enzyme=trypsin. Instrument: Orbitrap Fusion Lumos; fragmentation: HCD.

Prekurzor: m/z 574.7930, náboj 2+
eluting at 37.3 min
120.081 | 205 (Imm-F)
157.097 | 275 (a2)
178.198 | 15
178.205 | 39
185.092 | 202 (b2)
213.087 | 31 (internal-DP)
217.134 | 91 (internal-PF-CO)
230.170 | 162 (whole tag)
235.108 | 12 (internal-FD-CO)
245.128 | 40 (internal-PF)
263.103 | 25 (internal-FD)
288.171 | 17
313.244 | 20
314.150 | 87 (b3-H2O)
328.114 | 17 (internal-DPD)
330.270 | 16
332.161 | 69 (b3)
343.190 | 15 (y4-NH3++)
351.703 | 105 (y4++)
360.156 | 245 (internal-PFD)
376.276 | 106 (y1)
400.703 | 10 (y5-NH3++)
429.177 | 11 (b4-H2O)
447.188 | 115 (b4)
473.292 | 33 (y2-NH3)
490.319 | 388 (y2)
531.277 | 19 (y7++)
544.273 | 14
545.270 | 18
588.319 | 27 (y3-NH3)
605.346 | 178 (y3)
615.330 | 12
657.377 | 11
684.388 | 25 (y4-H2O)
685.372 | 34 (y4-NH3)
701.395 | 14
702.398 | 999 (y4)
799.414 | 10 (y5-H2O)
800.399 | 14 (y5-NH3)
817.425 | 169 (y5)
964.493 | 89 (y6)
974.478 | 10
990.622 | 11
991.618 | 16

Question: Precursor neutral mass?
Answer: Neutral mass: 1147.571 Da; formula: (m/z − 1.00728) × 2.

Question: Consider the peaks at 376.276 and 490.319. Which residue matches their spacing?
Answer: The residue matching the gap of 114.043 is asparagine (N), residue mass 114.043.

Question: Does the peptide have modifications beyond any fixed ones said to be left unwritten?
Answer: Yes, report a TMT 6/10/11-plex tag on K8.

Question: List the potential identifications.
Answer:
  SPFDPDNK(tmt) [99%]

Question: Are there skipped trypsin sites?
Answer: Zero.

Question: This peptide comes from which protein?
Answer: Sarcosine dehydrogenase, mitochondrial (Sardh, Q99LB7), residues 906 to 913.